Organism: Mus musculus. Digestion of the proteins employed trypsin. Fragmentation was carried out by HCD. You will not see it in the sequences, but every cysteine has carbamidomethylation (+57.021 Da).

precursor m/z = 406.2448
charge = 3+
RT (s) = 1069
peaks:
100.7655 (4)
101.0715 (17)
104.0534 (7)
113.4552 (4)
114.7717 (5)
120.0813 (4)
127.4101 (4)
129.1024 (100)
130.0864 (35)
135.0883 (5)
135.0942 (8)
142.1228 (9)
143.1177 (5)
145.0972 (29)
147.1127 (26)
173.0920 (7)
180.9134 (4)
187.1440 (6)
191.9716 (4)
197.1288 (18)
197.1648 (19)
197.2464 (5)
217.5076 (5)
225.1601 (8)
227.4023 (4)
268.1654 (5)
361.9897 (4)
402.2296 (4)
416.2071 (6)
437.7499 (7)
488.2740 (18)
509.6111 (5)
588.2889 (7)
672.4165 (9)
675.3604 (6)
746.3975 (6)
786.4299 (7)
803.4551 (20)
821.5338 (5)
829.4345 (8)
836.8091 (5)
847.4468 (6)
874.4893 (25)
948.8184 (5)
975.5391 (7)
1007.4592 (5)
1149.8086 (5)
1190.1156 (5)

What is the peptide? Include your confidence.
KLTAMQRQLK (99%)

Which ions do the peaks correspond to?
101.07 = immonium Q, 104.05 = immonium M, 129.10 = y(1)-H2O, 130.09 = y(1)-NH3, 147.11 = y(1), 225.16 = b(2)-NH3, 402.23 = y(6)²⁺, 416.21 = MQR internal, 437.75 = y(7)²⁺, 488.27 = y(8)²⁺, 672.42 = y(5), 786.43 = y(6)-NH3, 803.46 = y(6), 874.49 = y(7), 975.54 = y(8)

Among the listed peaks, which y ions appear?
y1, y5, y6, y7 and y8.

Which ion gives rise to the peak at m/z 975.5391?
That's y(8) at m/z 975.5391, in other words the last 8 residues (TAMQRQLK), charge 1+.

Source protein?
Calcium uptake protein 1, mitochondrial (Micu1, Q8VCX5), residues 343 to 352.